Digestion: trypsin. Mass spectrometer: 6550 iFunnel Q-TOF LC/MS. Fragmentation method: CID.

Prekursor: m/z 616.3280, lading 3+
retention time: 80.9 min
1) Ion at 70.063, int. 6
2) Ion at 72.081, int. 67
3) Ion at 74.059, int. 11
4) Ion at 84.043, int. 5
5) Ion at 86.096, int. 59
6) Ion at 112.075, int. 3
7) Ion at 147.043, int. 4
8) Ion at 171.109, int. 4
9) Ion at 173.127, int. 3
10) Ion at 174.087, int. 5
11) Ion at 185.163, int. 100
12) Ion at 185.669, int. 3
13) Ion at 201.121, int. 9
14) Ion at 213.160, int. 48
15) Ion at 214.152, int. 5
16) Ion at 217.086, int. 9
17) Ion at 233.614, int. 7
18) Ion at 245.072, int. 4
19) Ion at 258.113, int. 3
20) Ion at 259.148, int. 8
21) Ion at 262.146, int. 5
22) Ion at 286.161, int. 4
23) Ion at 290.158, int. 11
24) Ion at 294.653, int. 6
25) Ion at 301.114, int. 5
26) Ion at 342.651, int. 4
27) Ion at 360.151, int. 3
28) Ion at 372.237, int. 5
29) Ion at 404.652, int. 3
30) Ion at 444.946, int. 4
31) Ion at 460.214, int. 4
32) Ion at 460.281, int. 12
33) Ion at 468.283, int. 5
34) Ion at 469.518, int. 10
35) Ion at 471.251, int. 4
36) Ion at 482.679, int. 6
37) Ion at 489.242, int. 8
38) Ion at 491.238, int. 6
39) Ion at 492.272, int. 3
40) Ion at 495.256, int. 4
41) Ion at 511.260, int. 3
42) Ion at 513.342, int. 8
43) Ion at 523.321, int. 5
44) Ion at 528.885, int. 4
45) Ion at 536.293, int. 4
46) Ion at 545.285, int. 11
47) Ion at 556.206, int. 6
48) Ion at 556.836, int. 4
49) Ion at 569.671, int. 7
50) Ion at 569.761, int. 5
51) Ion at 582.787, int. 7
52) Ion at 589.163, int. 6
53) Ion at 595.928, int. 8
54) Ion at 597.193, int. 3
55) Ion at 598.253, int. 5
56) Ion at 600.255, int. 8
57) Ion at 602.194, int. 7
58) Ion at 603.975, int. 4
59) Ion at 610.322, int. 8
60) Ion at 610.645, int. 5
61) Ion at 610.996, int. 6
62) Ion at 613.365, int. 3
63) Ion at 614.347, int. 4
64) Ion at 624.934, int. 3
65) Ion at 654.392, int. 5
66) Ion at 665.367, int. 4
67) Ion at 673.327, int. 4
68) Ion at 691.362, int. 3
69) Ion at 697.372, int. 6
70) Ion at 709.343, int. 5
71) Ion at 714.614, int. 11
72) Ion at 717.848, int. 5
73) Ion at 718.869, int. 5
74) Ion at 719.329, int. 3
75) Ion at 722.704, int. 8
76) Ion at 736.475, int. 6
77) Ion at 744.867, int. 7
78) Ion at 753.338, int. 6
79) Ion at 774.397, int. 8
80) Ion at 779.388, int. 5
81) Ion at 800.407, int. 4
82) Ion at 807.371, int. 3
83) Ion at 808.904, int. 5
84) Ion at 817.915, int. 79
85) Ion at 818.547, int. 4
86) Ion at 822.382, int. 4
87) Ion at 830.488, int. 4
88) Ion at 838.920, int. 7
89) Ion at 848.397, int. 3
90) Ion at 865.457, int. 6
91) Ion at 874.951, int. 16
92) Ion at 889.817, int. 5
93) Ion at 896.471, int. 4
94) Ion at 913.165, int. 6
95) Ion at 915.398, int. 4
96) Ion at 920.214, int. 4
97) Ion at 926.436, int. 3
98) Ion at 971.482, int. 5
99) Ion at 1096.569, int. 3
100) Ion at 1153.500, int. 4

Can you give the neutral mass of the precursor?
That works out to 1845.962 Da: (m/z − 1.00728) × 3.

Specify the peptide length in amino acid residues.
16 residues.

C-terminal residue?
Lysine, i.e. K.

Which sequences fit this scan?
VISLNSHGLFDFEQLK
Confidence: 0.85

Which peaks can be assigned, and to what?
74.059 is y1 2+; 259.148 is y4 2+; 779.388 is y6; 1096.569 is y9; 717.848 is y12 2+; 774.397 is y13 2+; 817.915 is y14 2+; 213.160 is b2; 614.347 is b6; 511.260 is y8-H2O 2+; 709.343 is y12-NH3 2+; 808.904 is y14-H2O 2+; 865.457 is y15-H2O 2+; 185.163 is a2; 610.322 is precursor-H2O 3+; 610.645 is precursor-NH3 3+; 173.127 is internal IS-CO; 201.121 is internal IS; 72.081 is imm V; 84.043 is imm E-H2O; 86.096 is imm L/I

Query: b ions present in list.
b2 and b6.

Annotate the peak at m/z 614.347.
The ion at m/z 614.347 is b6, corresponding to the first 6 residues (VISLNS), charge 1+.